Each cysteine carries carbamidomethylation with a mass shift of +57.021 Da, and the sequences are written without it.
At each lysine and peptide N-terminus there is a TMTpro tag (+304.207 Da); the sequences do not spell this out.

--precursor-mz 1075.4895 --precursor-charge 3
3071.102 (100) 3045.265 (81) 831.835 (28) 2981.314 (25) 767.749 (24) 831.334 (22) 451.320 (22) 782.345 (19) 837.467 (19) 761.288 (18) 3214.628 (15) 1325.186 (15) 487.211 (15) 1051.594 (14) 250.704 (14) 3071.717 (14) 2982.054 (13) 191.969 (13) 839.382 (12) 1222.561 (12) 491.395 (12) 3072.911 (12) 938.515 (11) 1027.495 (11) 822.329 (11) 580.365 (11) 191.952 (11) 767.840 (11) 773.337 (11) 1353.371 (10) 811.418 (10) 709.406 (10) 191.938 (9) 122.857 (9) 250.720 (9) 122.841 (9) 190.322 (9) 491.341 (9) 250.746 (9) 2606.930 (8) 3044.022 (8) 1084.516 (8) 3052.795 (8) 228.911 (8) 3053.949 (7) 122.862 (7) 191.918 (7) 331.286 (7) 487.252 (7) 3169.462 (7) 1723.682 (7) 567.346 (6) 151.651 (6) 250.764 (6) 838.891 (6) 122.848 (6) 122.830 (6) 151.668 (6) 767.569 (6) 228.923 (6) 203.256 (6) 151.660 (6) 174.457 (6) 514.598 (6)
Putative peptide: YVEDTDGS(ph)S(ph)PEDLMAVLTGAEEK (confidence 90%)
Modified residues: phosphorylation on S8 and phosphorylation on S9 | Calculated monoisotopic mass: 3223.4418 Da | Intensity explained: 14% | Backbone bonds with an ion: 10 of 22 | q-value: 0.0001 | Protein match: Reticulon-3 (Rtn3, Q9ES97) | Precursor neutral mass: 3223.447 Da | Residues whose order the peaks leave open: Y1-V2, E3-D4, T5-D6, S8-V16, G19-A20
What each peak is: y1+ (451.320), b2+ (567.346), y2+ (580.365), y3+ (709.406), b4+ (811.418), y5+ (837.467), y6+ (938.515), b6+ (1027.495), y7+ (1051.594), b7+ (1084.516)

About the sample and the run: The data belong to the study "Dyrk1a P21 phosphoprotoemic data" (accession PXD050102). Biological source: Mus musculus. Enzyme used for proteolysis: trypsin. The spectra come from Orbitrap Fusion, and fragmentation was by HCD.